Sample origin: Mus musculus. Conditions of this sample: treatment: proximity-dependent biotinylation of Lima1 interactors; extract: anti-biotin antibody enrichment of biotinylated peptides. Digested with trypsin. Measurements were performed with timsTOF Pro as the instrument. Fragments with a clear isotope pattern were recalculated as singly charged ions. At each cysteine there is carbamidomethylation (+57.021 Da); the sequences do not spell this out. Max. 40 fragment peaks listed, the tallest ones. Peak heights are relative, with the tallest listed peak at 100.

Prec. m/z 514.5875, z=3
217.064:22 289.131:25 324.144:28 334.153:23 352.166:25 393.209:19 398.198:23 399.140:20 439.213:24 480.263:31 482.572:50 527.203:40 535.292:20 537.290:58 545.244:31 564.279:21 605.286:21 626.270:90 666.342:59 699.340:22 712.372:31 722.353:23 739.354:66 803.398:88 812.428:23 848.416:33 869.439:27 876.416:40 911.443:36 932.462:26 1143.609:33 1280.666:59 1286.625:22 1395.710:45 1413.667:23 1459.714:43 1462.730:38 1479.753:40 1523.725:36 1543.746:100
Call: M[Oxidation]NHQVIHWFWK
Certainty: 0.99
Alternatives: -
Molecular formula: C74H100N20O15S | Calculated monoisotopic mass: 1540.7398 Da | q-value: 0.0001 | Source protein: E3 ubiquitin-protein ligase NEDD4 (Nedd4, P46935) | Location: 787-797 | Protein's organism: Mus musculus | Neutral mass: 1540.741 Da | Cleavage: one end was not made by the enzyme
Peak identities: {"b3": 399.14, "y3": 480.26, "b4": 527.20, "b9²⁺": 605.29, "b5": 626.27, "y4": 666.34, "b6": 739.35, "y5": 803.40, "a7": 848.42, "b7": 876.42, "y8": 1143.61, "y9": 1280.67}